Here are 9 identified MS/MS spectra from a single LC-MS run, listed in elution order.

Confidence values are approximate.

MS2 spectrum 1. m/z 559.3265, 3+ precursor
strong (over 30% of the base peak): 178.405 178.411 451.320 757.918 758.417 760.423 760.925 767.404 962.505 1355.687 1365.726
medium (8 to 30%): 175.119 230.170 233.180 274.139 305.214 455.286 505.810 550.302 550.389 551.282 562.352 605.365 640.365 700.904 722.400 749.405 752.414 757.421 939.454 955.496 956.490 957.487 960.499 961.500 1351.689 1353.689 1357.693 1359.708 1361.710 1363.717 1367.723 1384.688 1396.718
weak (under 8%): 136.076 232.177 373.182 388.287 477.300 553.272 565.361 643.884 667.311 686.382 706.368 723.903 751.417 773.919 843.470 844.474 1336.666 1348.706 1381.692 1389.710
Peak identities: 136.076: immonium Y | 175.119: y1 | 305.214: tag ion | 373.182: y3-NH3 | 455.286: b3^2 | 505.810: b4^2 | 553.272: y4 | 562.352: b5^2 | 643.884: b6^2 | 700.904: b7^2 | 767.404: y6 | 939.454: y8
Top hit: (+304.21)-K(+304.21)GDTIYNTR - 90%
PTMs: a TMTpro tag on the N-terminus and a TMTpro tag on K1
Formula: C61[13C]14H124N16[15N]4O22
Calculated mass: 1674.9550 Da

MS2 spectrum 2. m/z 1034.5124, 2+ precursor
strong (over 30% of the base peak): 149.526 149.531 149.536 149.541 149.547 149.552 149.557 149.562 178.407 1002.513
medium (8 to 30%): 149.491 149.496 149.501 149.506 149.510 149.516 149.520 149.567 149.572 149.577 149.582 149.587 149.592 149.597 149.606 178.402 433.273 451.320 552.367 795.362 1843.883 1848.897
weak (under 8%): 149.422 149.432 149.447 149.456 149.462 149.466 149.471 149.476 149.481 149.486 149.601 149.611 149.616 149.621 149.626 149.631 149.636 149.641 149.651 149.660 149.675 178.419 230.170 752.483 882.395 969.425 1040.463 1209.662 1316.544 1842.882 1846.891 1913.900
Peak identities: 433.273: b1 | 451.320: y1 | 552.367: y2 | 752.483: y4 | 795.362: b4 | 882.395: b5 | 969.425: b6 | 1002.513: prec-CH4SO^2 | 1040.463: b7 | 1209.662: y9-CH4SO | 1316.544: b9
Top hit: (+304.21)-QC(+57.02)SDSSAM(+15.99)ESLTK(+304.21) - 90%
PTMs: a TMTpro tag on the N-terminus, carbamidomethylation on C2, oxidation on M8 and a TMTpro tag on K13
Formula: C71[13C]14H144N18[15N]4O32S2
Calculated mass: 2067.0110 Da

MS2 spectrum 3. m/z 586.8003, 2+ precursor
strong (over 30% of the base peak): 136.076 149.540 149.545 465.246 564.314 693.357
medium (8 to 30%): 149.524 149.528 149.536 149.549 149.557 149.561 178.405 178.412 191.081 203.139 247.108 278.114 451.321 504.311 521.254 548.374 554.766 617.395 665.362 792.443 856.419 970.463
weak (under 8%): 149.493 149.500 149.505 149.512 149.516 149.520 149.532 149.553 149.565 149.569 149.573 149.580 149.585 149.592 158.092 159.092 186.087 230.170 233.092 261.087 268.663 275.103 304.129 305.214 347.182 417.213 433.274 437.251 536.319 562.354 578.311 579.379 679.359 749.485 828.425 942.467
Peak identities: 136.076: immonium Y | 158.092: int(NA-CO) | 186.087: int(NA) | 203.139: y2 | 278.114: int(YN) | 305.214: tag ion | 437.251: a1 | 465.246: b1 | 536.319: a2 | 564.314: b2 | 665.362: a3 | 693.357: b3 | 828.425: a4 | 856.419: b4 | 942.467: a5 | 970.463: b5
Top hit: (+304.21)-C(+57.02)VEYNAL - 90%
PTMs: a TMTpro tag on the N-terminus and carbamidomethylation on C1
Formula: C45[13C]7H82N10[15N]2O16S
Calculated mass: 1171.5868 Da

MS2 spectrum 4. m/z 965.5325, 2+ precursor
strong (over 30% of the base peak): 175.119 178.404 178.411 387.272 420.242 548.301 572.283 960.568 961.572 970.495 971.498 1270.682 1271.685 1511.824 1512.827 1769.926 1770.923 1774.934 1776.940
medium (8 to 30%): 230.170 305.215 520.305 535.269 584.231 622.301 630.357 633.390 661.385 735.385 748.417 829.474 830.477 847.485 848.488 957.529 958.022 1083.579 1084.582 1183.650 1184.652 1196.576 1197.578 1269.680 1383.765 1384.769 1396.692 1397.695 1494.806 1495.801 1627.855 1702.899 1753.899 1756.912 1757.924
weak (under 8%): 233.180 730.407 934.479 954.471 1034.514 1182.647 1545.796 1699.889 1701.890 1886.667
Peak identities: 175.119: y1 | 305.215: tag ion | 387.272: y3 | 420.242: b1 | 520.305: a2 | 548.301: b2 | 584.231: int(PNEQD) | 630.357: y5 | 633.390: a3 | 661.385: b3 | 730.407: b4-H2O | 748.417: b4 | 829.474: b5-H2O | 847.485: b5 | 848.488: b5 M+1 | 960.568: b6 | 970.495: y8 | 1083.579: y9 | 1182.647: y10 | 1269.680: y11
Top hit: (+304.21)-DQISVLPNEQDLVR - 99%
PTMs: a TMTpro tag on the N-terminus
Formula: C77[13C]7H141N21[15N]2O28
Calculated mass: 1929.0492 Da

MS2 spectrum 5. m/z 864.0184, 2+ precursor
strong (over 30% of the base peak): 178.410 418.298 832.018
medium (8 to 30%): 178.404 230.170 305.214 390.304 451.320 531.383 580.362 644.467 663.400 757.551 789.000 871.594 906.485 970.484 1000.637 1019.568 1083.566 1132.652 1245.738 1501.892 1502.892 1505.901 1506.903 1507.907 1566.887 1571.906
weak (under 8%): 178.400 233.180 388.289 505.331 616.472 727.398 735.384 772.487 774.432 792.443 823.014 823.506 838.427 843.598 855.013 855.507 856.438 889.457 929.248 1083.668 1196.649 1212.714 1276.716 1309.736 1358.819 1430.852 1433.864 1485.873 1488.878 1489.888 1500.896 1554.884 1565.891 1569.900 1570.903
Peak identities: 305.214: tag ion | 390.304: a1 | 418.298: b1 | 451.320: y1 | 531.383: b2 | 580.362: y2 | 616.472: a3 | 644.467: b3 | 663.400: y3-CH4SO | 727.398: y3 | 757.551: b4 | 792.443: y4-CH4SO | 832.018: prec-CH4SO^2 | 838.427: y4-H2O | 843.598: a5 | 855.013: prec-H2O^2 | 855.507: prec-NH3^2 | 856.438: y4 | 871.594: b5 | 906.485: y5-CH4SO | 970.484: y5 | 1000.637: b6 | 1019.568: y6-CH4SO | 1083.566: y6 | 1083.668: b7-CH4SO | 1132.652: y7-CH4SO | 1196.649: y7 | 1212.714: b8-CH4SO | 1245.738: y8-CH4SO | 1276.716: b8 | 1309.736: y8
Top hit: (+304.21)-ILLLNEM(+15.99)EK(+304.21) - 99%
PTMs: a TMTpro tag on the N-terminus, oxidation on M7 and a TMTpro tag on K9
Formula: C65[13C]14H137N13[15N]4O22S
Calculated mass: 1726.0196 Da

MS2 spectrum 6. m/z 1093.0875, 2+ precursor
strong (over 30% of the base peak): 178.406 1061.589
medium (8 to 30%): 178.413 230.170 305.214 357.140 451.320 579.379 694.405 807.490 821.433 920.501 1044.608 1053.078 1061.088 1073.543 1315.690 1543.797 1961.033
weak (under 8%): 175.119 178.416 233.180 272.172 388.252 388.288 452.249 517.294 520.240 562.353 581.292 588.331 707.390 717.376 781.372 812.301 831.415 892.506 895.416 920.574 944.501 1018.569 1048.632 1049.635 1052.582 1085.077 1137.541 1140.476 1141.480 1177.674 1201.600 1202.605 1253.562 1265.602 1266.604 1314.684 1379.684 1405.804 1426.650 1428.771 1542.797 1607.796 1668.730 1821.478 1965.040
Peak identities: 305.214: tag ion | 451.320: y1 | 452.249: b1 | 517.294: b2-CH4SO | 562.353: y2-NH3 | 579.379: y2 | 581.292: b2 | 588.331: b3-CH4SO | 694.405: y3 | 717.376: b4-CH4SO | 781.372: b4 | 807.490: y4 | 831.415: b5-CH4SO | 895.416: b5 | 920.574: y5 | 944.501: b6-CH4SO | 1048.632: y6 | 1049.635: y6 M+1 | 1061.088: prec-CH4SO^2 | 1073.543: b7-CH4SO | 1137.541: b7 | 1177.674: y7 | 1201.600: b8-CH4SO | 1202.605: b8-CH4SO M+1 | 1265.602: b8 | 1266.604: b8 M+1 | 1314.684: b9-CH4SO | 1315.690: b9-CH4SO M+1 | 1542.797: b11-CH4SO
Top hit: (+304.21)-M(+15.99)EAENLEQLIDQK(+304.21) - 99%
PTMs: a TMTpro tag on the N-terminus, oxidation on M1 and a TMTpro tag on K13
Formula: C81[13C]14H159N19[15N]4O32S
Calculated mass: 2184.1593 Da

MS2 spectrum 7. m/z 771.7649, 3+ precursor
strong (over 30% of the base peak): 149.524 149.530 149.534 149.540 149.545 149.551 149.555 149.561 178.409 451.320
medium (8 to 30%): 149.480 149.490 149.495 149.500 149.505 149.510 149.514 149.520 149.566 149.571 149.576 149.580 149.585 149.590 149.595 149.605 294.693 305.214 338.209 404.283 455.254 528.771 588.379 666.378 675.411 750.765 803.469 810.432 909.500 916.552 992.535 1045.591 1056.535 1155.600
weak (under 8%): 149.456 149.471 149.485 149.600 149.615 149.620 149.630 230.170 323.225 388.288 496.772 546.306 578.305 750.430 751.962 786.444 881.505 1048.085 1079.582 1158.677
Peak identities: 294.693: y2^2 | 305.214: tag ion | 338.209: y3^2 | 404.283: b1 | 451.320: y1 | 588.379: y2 | 666.378: b3 | 675.411: y3 | 750.430: prec-CH4SO^3 | 786.444: y4-NH3 | 803.469: y4 | 810.432: b5 | 881.505: a6 | 909.500: b6 | 916.552: y5 | 992.535: b7-CH4SO | 1045.591: y6 | 1056.535: b7 | 1155.600: b8 | 1158.677: y7
Top hit: (+304.21)-VFDSGVM(+15.99)VIELQSHK(+304.21) - 99%
PTMs: a TMTpro tag on the N-terminus, oxidation on M7 and a TMTpro tag on K15
Formula: C91[13C]14H171N21[15N]4O30S
Calculated mass: 2312.2695 Da

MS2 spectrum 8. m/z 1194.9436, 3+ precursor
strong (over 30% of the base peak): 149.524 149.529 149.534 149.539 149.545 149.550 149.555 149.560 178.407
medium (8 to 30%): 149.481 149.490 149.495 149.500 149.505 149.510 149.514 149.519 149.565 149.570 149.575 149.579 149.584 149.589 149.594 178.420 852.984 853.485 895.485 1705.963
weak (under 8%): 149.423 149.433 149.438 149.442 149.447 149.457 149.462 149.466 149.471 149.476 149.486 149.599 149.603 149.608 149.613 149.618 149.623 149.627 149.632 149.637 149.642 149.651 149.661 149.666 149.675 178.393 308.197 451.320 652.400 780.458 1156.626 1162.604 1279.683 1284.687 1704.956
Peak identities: 451.320: y1 | 652.400: b3 | 780.458: b5 | 852.984: y13^2 | 853.485: y13^2 M+1 | 895.485: b6 | 1156.626: y8 | 1162.604: b9-H2O | 1279.683: b10 | 1284.687: y9 | 1704.956: y13 | 1705.963: y13 M+1
Top hit: (+304.21)-YLAGADPSTVEM(+15.99)C(+57.02)YPPIIQSGGNYNLK(+304.21) - 90%
PTMs: a TMTpro tag on the N-terminus, oxidation on M12, carbamidomethylation on C13 and a TMTpro tag on K27
Formula: C147[13C]14H250N34[15N]4O49S2
Calculated mass: 3581.8031 Da

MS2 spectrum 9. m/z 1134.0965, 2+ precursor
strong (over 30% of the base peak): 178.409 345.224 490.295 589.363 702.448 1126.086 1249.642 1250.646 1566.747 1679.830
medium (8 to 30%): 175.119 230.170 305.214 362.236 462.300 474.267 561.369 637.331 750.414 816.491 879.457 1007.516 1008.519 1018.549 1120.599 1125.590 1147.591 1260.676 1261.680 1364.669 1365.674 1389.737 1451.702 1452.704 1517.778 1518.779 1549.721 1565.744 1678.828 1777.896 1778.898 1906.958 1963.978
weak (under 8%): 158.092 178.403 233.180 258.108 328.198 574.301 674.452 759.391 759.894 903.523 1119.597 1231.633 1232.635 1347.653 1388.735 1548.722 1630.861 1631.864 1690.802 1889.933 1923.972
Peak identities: 158.092: y1-NH3 | 175.119: y1 | 258.108: int(QE) | 305.214: tag ion | 328.198: y3-NH3 | 345.224: y3 | 362.236: b1 | 462.300: a2 | 474.267: y4 | 490.295: b2 | 561.369: a3 | 589.363: b3 | 637.331: y5 | 674.452: a4 | 702.448: b4 | 750.414: y6 | 816.491: b5 | 879.457: y7 | 903.523: b6 | 1007.516: y8 | 1008.519: y8 M+1 | 1018.549: b7 | 1119.597: a8 | 1120.599: y9 | 1125.590: prec-NH3^2 | 1126.086: prec-NH3^2 M+1 | 1147.591: b8 | 1231.633: y10-H2O | 1232.635: y10-H2O M+1 | 1249.642: y10 | 1250.646: y10 M+1 | 1260.676: b9 | 1261.680: b9 M+1 | 1347.653: y11-NH3 | 1364.669: y11 | 1365.674: y11 M+1 | 1388.735: b10 | 1389.737: b10 M+1 | 1451.702: y12 | 1452.704: y12 M+1 | 1517.778: b11 | 1518.779: b11 M+1 | 1548.722: y13-NH3 | 1549.721: y13-NH3 M+1 | 1565.744: y13 | 1630.861: b12 | 1631.864: b12 M+1 | 1678.828: y14 | 1777.896: y15
Top hit: (+304.21)-GQVLNSDELQELYEGLR - 99%
PTMs: a TMTpro tag on the N-terminus
Formula: C92[13C]7H160N24[15N]2O34
Calculated mass: 2266.1766 Da

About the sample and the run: organism=Homo sapiens. Recorded for this sample: strain: HCT116; material: cell lysate; extract: soluble fraction after 48-58 °C heat gradient; multiplexed treatments: water control, O-acetyl-ADP-ribose, ADP-ribose, nicotinamide, NAD, AMP (1 mM each). The proteins underwent trypsin digestion. Instrument used: Orbitrap Fusion Lumos. Fragmentation used: HCD.